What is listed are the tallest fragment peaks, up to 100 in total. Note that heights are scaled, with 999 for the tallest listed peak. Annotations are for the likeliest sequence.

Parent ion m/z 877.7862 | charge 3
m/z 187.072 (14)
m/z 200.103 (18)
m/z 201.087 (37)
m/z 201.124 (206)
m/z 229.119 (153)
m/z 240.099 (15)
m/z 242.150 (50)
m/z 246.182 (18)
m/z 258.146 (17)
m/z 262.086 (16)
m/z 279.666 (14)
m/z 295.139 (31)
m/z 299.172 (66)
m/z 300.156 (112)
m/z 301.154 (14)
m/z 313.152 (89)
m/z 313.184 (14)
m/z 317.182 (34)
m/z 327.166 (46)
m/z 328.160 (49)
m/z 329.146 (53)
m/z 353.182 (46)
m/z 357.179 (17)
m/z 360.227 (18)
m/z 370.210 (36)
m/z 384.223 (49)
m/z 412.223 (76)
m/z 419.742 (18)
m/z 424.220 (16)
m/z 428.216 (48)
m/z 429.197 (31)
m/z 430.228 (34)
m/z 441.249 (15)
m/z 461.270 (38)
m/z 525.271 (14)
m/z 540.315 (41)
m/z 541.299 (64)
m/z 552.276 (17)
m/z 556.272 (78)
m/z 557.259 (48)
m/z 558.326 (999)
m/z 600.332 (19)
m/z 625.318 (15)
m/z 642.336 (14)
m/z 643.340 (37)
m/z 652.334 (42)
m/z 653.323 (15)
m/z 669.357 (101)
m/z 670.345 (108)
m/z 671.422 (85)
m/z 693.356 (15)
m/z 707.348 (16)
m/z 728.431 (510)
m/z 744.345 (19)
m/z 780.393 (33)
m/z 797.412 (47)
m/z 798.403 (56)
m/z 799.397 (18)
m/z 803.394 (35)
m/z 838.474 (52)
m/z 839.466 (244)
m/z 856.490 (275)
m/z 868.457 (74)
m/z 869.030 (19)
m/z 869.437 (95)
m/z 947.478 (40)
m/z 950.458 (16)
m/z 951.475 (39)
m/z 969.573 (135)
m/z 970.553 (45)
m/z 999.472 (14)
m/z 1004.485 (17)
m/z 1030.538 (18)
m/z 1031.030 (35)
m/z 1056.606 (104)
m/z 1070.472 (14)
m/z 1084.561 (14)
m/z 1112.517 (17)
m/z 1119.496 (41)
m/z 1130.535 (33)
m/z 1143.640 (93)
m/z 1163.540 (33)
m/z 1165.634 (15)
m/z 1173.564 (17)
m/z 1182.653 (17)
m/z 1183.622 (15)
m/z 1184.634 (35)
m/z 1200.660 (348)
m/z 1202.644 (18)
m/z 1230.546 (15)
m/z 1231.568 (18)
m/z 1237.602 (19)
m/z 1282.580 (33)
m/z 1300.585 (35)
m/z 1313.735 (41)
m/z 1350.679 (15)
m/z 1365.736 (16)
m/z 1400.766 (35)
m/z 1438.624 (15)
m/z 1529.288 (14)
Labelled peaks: [(246.182, "y2"), (360.227, "y3"), (461.270, "y4"), (558.326, "y5"), (279.666, "y5 2+"), (728.431, "y7"), (856.490, "y8"), (969.573, "y9"), (1056.606, "y10"), (1143.640, "y11"), (1200.660, "y12"), (1313.735, "y13"), (1400.766, "y14"), (229.119, "b2"), (300.156, "b3"), (428.216, "b4"), (557.259, "b5"), (670.345, "b6"), (798.403, "b7"), (869.437, "b8"), (1231.568, "b11"), (540.315, "y5-H2O"), (541.299, "y5-NH3"), (838.474, "y8-H2O"), (839.466, "y8-NH3"), (419.742, "y8-H2O 2+"), (1182.653, "y12-H2O"), (1183.622, "y12-NH3"), (652.334, "b6-H2O"), (780.393, "b7-H2O"), (1112.517, "b10-H2O"), (1300.585, "b12-H2O"), (201.124, "a2"), (200.103, "internal AQ"), (242.150, "internal LQ"), (258.146, "internal SLG"), (262.086, "internal TC[+57.0215]"), (295.139, "internal PTN-H2O"), (299.172, "internal IQG"), (313.152, "internal PTN"), (329.146, "internal AQQ[+0.9840]"), (412.223, "internal PTNV")]
Best candidate: DIAQQ[+0.9840]LQATC[+57.0215]TSLGSSIQGLPTNVK
Est. probability: 45%
Other contenders: DIAQ[+0.9840]QLQATC[+57.0215]TSLGSSIQGLPTNVK (25%); DIAQQLQ[+0.9840]ATC[+57.0215]TSLGSSIQGLPTNVK (25%)
Same sequence; the site is what is uncertain.
Protein match: Perilipin-3 (PLIN3, O60664) | Location: 332-356 | Observed mass: 2630.337 Da

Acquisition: Species of origin: Homo sapiens. Recorded for this sample: run type: fraction series; material: cell lysate tryptic digest; method: 2D SCX-RP UHPLC-MS/MS, short gradients; fraction: SCX 5 mM salt step. The proteins were cleaved with trypsin. How were the ions fragmented? By HCD.